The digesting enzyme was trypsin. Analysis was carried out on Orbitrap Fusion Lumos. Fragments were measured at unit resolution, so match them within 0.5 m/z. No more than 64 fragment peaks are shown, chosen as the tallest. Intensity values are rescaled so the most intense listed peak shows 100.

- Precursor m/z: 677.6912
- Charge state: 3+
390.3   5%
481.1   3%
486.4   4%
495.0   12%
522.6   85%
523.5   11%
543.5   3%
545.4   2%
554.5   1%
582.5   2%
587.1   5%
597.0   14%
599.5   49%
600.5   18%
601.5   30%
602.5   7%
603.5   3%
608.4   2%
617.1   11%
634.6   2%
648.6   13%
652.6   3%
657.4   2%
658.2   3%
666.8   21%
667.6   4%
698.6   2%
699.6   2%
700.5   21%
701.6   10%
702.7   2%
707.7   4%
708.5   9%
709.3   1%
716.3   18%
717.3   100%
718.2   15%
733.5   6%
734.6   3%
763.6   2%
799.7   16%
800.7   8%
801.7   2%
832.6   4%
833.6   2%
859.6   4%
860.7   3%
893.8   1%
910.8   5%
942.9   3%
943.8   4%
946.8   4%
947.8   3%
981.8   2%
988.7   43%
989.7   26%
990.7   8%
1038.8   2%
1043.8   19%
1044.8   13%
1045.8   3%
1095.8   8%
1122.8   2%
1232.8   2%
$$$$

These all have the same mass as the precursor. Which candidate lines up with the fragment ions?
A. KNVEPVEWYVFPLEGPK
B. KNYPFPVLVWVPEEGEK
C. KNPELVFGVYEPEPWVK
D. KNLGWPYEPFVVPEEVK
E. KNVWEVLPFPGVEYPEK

Answer: D
The matched b and y ions number 4 for A, 1 for B, 6 for C, 19 for D and 3 for E.

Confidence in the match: near certain, 99%
Matched peaks:
ion	m/z
b8++	495.0
y9++	522.6
b9++	543.5
y10++	587.1
b5	599.5
b5 isotope	600.5
y5	601.5
y5 isotope	602.5
b10++	617.1
b11++	666.8
y6	700.5
y6 isotope	701.6
b12++	716.3
y12++	717.3
y7	799.7
y7 isotope	800.7
b7	859.6
y8	946.8
y8 isotope	947.8
b8	988.7
b8 isotope	989.7
y9	1043.8
y9 isotope	1044.8
b10	1232.8